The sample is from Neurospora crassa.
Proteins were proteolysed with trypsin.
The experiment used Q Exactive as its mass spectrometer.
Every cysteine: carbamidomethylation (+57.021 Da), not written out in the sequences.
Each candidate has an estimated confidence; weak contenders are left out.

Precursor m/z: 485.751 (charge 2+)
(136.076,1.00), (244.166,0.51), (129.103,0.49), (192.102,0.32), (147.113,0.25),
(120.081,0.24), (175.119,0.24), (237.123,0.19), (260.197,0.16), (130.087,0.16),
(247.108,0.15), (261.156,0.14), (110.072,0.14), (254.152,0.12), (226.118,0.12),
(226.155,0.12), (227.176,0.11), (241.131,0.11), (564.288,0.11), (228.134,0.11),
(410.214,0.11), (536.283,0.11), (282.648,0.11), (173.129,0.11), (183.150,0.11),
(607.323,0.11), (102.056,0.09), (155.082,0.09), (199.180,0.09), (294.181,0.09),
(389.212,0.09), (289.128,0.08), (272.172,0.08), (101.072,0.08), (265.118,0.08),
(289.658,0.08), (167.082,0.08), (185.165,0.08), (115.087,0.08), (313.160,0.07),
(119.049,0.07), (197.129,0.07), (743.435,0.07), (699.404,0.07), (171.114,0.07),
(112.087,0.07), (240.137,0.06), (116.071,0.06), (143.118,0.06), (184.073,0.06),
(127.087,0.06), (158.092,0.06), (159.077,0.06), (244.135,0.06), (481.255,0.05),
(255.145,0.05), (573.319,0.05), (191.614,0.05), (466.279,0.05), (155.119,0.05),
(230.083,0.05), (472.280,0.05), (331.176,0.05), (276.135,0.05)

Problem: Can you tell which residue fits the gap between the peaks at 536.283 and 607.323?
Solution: They sit 71.040 apart, and that matches alanine (A) (residue mass 71.037).

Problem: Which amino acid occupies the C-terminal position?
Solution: K, that is, lysine.

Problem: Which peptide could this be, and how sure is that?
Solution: YTVAFGANK (0.99)

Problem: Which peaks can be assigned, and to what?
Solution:
120.081	Imm-F
129.103	y1-18
130.087	y1-17
136.076	Imm-Y
147.113	y1
237.123	a2
247.108	b2-18
261.156	y2
265.118	b2
276.135	internal AFG
389.212	y4
536.283	y5
564.288	b5-18
607.323	y6